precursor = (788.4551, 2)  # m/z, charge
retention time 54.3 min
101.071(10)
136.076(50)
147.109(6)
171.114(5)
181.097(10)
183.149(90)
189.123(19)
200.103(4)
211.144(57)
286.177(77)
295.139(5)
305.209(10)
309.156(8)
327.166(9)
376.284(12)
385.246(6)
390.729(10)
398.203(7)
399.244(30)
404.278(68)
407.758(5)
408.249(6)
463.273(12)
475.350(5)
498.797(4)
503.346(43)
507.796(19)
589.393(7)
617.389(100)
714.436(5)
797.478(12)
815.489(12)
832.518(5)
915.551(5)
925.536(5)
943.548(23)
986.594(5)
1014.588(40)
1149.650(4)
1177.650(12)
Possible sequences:
- (+304.21)-VVNPTQAYLPLG 99%
Modifications: an iTRAQ 8-plex tag on the N-terminus
Theoretical neutral mass: 1574.8975 Da
Matched intensity: 86%
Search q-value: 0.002
Observed mass: 1574.896 Da
Peak annotations: 617.389 is b3 | 183.149 is int(LP-CO) | 286.177 is y3 | 404.278 is b1 | 211.144 is int(LP) | 136.076 is imm Y | 503.346 is b2 | 1014.588 is b7 | 943.548 is b6 | 189.123 is y2 | 797.478 is b5-H2O | 376.284 is a1 | 815.489 is b5 | 1177.650 is b8 | 305.209 is cleaved tag | 101.071 is imm Q | 327.166 is int(PTQ) | 309.156 is int(PTQ-H2O) | 398.203 is int(PTQA) | 589.393 is a3 | 925.536 is b6-H2O | 915.551 is a6 | 986.594 is a7 | 714.436 is b4 | 475.350 is a2 | 171.114 is y2-H2O | 1149.650 is a8 | 200.103 is int(QA)

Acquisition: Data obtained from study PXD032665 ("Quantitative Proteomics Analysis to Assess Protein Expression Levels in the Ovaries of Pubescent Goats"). Source organism: Capra hircus. Enzymatic digestion was performed using trypsin. Instrument used: Q Exactive HF.